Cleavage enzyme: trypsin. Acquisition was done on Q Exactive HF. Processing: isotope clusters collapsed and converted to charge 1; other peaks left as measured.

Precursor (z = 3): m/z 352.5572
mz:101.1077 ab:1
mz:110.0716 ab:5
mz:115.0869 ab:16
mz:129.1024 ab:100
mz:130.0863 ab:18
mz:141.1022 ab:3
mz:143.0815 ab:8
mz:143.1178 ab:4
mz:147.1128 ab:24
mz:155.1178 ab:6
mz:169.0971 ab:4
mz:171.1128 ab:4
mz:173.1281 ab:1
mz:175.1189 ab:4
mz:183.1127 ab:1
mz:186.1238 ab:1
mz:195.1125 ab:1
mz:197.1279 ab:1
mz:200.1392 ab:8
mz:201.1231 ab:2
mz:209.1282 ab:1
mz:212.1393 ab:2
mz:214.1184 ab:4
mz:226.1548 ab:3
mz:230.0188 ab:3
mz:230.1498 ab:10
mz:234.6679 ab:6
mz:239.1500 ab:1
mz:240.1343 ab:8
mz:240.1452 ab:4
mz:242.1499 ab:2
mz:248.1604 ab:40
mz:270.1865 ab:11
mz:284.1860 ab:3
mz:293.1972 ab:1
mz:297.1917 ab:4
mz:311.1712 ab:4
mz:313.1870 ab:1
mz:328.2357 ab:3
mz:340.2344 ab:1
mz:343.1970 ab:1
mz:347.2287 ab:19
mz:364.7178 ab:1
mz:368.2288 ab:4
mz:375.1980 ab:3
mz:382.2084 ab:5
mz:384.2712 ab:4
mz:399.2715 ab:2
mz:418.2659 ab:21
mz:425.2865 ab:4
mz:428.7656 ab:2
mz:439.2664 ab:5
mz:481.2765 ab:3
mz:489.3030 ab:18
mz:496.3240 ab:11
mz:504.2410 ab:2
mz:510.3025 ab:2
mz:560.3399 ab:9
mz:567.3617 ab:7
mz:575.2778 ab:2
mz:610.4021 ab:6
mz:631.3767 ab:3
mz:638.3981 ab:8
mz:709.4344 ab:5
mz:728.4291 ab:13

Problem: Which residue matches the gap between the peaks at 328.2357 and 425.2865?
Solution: The residue matching the gap of 97.0508 is proline (P), residue mass 97.0528.

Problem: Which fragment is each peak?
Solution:
| m/z | ion |
|---|---|
| 147.1128 | y1 |
| 248.1604 | y2 |
| 347.2287 | y3 |
| 418.2659 | y4 |
| 489.3030 | y5 |
| 560.3399 | y6 |
| 631.3767 | y7 |
| 728.4291 | y8 |
| 364.7178 | y8^2+ |
| 428.7656 | y9^2+ |
| 200.1392 | b2 |
| 328.2357 | b3 |
| 425.2865 | b4 |
| 496.3240 | b5 |
| 567.3617 | b6 |
| 284.1860 | b6^2+ |
| 638.3981 | b7 |
| 709.4344 | b8 |
| 129.1024 | y1-18 |
| 130.0863 | y1-17 |
| 230.1498 | y2-18 |
| 201.1231 | y4-17^2+ |
| 183.1127 | b2-17 |
| 610.4021 | a7 |
| 115.0869 | int(AA-28) |
| 141.1022 | int(PA-28) |
| 143.0815 | int(AA) |
| 143.1178 | int(AV-28) |
| 169.0971 | int(PA) |
| 171.1128 | int(AV) |
| 214.1184 | int(AAA) |
| 226.1548 | int(KP) |
| 240.1343 | int(PAA) |
| 242.1499 | int(AAV) |
| 297.1917 | int(KPA) |
| 311.1712 | int(PAAA) |
| 313.1870 | int(AAAV) |
| 343.1970 | int(AAVT) |
| 368.2288 | int(KPAA) |
| 382.2084 | int(PAAAA) |
| 481.2765 | int(PAAAAV) |
| 101.1077 | imm(K) |

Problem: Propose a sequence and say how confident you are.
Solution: AKKPAAAAVTK
Chance of being right: 99%

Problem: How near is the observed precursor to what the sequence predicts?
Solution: A theoretical m/z of 352.5572 puts the error at -0.1 ppm.